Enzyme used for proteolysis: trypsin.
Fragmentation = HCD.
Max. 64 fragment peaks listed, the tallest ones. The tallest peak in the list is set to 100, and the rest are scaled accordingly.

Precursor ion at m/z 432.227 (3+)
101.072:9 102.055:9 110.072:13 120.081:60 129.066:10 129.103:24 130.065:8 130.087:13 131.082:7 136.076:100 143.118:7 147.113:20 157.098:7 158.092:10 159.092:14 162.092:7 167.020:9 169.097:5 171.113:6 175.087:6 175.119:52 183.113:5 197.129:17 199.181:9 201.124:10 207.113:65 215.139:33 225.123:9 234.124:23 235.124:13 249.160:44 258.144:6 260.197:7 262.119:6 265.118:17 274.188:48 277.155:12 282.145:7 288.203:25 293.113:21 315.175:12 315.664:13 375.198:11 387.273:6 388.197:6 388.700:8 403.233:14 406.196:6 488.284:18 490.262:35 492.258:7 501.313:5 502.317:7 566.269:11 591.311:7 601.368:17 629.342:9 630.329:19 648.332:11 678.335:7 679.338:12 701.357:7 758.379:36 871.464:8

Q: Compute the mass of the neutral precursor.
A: The calculation (m/z − 1.00728) × 3 returns 1293.659 Da.

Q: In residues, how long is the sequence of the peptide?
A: It has 12 residues.

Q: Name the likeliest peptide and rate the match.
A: LYEIGAGTSEVR
Certainty: 99%

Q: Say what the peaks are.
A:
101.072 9 int. GA-CO
102.055 9 imm E
110.072 13 ?
120.081 60 ?
129.066 10 int. GA
129.103 24 ?
130.065 8 ?
130.087 13 ?
131.082 7 ?
136.076 100 imm Y
143.118 7 int. IG-CO
147.113 20 ?
157.098 7 ?
158.092 10 y1-NH3
159.092 14 ?
162.092 7 ?
167.020 9 ?
169.097 5 ?
171.113 6 int. IG
175.087 6 ?
175.119 52 y1
183.113 5 ?
197.129 17 ?
199.181 9 ?
201.124 10 ?
207.113 65 ?
215.139 33 ?
225.123 9 ?
234.124 23 ?
235.124 13 ?
249.160 44 a2
258.144 6 ?
260.197 7 ?
262.119 6 ?
265.118 17 int. YE-CO
274.188 48 y2
277.155 12 b2
282.145 7 ?
288.203 25 ?
293.113 21 int. YE
315.175 12 ?
315.664 13 y6-H2O²⁺
375.198 11 ?
387.273 6 ?
388.197 6 ?
388.700 8 y8²⁺
403.233 14 y3
406.196 6 b3
488.284 18 ?
490.262 35 y4
492.258 7 ?
501.313 5 ?
502.317 7 ?
566.269 11 ?
591.311 7 y5
601.368 17 ?
629.342 9 ?
630.329 19 ?
648.332 11 y6
678.335 7 ?
679.338 12 ?
701.357 7 y7-H2O
758.379 36 y8-H2O
871.464 8 y9-H2O

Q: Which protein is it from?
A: Isovaleryl-CoA dehydrogenase, mitochondrial (IVD, P26440), residues 402 to 413.

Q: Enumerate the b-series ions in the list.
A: b2 and b3.

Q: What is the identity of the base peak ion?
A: m/z 136.076 represents imm Y, namely the immonium ion of tyrosine.

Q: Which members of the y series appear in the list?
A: y1, y2, y3, y4, y5, y6 and y8.